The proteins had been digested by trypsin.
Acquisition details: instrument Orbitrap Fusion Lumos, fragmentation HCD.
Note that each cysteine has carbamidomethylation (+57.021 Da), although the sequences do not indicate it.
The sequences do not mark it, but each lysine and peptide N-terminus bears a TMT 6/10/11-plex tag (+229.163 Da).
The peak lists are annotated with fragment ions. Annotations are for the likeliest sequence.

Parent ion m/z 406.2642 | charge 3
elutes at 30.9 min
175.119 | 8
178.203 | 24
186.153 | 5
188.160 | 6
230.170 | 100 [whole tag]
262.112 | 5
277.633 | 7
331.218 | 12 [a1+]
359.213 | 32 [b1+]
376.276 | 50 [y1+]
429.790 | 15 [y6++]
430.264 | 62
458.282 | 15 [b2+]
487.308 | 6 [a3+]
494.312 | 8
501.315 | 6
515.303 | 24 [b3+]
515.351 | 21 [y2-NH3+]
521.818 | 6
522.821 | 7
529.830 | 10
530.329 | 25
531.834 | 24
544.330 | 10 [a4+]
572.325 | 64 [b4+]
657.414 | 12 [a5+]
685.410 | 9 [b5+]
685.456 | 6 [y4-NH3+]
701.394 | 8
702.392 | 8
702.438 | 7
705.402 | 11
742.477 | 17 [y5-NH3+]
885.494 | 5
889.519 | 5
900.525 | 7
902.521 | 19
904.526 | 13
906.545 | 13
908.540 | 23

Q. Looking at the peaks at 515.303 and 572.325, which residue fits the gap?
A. The residue matching the gap of 57.022 is glycine (G), residue mass 57.021.

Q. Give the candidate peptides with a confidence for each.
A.
  EVGGLRK (prob. 0.99)

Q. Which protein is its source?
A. Zinc transporter SLC39A7 (Slc39a7, Q31125), residues 289 to 295.

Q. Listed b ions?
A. b1, b2, b3, b4 and b5.